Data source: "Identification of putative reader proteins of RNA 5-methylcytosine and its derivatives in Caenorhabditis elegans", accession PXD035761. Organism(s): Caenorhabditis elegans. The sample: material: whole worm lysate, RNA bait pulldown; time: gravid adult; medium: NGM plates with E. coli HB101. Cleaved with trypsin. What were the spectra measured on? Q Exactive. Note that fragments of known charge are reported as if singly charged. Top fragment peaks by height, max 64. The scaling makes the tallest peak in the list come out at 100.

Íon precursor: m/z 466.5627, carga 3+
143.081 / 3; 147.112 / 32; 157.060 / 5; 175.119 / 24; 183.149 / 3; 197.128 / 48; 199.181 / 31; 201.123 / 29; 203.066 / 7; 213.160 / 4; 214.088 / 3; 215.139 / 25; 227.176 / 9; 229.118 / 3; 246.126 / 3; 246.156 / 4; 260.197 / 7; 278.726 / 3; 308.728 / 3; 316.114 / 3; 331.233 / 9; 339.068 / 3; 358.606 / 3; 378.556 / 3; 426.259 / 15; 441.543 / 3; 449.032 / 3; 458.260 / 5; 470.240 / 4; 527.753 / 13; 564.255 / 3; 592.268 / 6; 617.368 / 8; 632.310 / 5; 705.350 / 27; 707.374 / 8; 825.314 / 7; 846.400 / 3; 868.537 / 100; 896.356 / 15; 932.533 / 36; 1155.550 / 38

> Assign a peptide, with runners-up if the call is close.
EITDRYC(+57.02)EAIK [firm, 99%]

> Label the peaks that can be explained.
{"y9": 1155.550, "y1": 147.112, "a2": 215.139, "y8++": 527.753, "y3": 331.233, "y2": 260.197, "y7++": 470.240}

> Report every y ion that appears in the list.
y1, y2, y3, y7, y8 and y9.

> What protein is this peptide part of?
Kinesin-like protein (zen-4, Q8MQ03), residues 187 to 197.